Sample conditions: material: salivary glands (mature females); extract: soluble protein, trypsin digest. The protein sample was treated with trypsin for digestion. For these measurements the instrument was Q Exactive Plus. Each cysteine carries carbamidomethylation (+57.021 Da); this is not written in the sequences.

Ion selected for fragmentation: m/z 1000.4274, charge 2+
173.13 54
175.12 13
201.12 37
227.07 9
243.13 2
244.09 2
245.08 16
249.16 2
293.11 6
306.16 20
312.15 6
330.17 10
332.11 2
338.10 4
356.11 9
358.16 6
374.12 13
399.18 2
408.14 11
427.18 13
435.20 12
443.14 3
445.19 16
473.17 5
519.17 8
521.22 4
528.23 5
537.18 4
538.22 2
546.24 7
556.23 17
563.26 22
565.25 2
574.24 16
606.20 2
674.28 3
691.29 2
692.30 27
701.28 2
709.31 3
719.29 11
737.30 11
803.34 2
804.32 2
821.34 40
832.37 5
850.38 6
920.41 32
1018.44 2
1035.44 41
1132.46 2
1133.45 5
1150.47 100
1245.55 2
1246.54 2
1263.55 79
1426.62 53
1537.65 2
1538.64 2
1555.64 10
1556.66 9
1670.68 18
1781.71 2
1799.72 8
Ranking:
* SLEDEYLDDVEEQEMR, probability 99%
Mods: none | Molecular formula: C82H126N20O36S | Calculated monoisotopic mass: 1998.8364 Da | Error: +1.9 ppm | Intensity explained: 92% | Cleavages seen: 14 of 15 | Measured neutral mass: 1998.840 Da
Marked peaks: y9 (1150.47) | y10 (1263.55) | a2 (173.13) | y11 (1426.62) | y8 (1035.44) | y6 (821.34) | b2 (201.12) | y7 (920.41) | y5 (692.30) | y4 (563.26) | y2 (306.16) | y13 (1670.68) | b5-H2O (556.23) | internal ED (245.08) | b4 (445.19) | b5 (574.24) | internal EDE (374.12) | y1 (175.12) | b4-H2O (427.18) | y3 (435.20) | internal DEY (408.14) | b6 (737.30) | b6-H2O (719.29) | b3 (330.17) | internal EDE-H2O (356.11) | internal ED-H2O (227.07) | y14 (1799.72) | y4-NH3 (546.24) | internal EY (293.11) | internal LED (358.16) | b7 (850.38) | b3-H2O (312.15) | y9-NH3 (1133.45) | b7-H2O (832.37) | internal EDEY (537.18) | internal DEYL (521.22) | a6 (709.31) | y12-NH3 (1538.64) | y10-H2O (1245.55) | y12-H2O (1537.65) | y6-NH3 (804.32) | y9-H2O (1132.46) | y14-H2O (1781.71) | y6-H2O (803.34) | internal LE (243.13)